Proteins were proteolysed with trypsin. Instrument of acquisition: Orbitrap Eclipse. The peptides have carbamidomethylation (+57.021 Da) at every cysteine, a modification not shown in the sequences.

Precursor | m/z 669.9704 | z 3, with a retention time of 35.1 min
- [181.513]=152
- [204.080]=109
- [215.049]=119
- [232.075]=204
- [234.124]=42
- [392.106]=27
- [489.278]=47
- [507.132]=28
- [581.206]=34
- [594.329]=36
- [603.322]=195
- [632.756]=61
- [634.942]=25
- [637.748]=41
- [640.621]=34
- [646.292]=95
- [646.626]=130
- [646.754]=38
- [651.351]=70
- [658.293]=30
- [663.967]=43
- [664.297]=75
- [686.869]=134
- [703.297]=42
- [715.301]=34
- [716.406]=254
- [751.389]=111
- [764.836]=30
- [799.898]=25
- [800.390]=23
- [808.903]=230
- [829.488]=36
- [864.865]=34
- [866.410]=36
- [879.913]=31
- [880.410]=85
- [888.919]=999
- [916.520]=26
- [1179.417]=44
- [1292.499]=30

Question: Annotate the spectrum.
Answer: a(2) 204.080, b(2) 232.075, b(3) 392.106, y(4) 489.278, b(4) 507.132, b(10)-18^2+ 581.206, y(10)^2+ 594.329, y(5) 603.322, b(11)-18^2+ 637.748, y(16)^3+ 646.292, y(16)^3+ 13C 646.626, b(11)^2+ 646.754, y(11)^2+ 651.351, parent-18^3+ 663.967, parent-17^3+ 664.297, y(12)^2+ 686.869, b(12)^2+ 703.297, y(6) 716.406, y(13)^2+ 751.389, y(14)-18^2+ 799.898, y(14)-17^2+ 800.390, y(14)^2+ 808.903, y(7) 829.488, y(15)-18^2+ 879.913, y(15)-17^2+ 880.410, y(15)^2+ 888.919, y(8) 916.520, b(10) 1179.417, b(11) 1292.499

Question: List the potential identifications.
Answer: ACCDEANRDSILNTNVR (99%)